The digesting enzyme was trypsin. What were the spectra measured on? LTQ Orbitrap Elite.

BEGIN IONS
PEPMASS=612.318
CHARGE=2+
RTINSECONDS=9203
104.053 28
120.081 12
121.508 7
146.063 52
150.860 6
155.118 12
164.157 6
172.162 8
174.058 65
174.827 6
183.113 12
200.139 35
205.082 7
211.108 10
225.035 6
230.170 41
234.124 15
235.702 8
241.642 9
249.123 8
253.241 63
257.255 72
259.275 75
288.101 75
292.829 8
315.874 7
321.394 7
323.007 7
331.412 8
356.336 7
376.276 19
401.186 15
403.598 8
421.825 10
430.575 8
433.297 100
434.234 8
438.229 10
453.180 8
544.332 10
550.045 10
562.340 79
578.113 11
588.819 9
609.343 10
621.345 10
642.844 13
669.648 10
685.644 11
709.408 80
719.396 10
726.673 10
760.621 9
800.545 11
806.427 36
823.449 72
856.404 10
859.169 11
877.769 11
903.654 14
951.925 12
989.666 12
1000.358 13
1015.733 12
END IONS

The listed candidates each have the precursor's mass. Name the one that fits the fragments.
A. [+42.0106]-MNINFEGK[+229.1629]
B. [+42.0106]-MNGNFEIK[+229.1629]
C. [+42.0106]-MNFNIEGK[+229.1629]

[+42.0106]-MNINFEGK[+229.1629], candidate A. Match counts for b and y ions: 8 for A, 3 for B and 5 for C.

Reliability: very high, 99%
Peak identities: 433.297 is y2, 709.408 is y4, 562.340 is y3, 288.101 is b2, 823.449 is y5, 174.058 is b1, 146.063 is a1, 230.170 is cleaved tag, 806.427 is y5-NH3, 104.053 is immonium M, 376.276 is y1, 401.186 is b3, 120.081 is immonium F, 544.332 is y3-H2O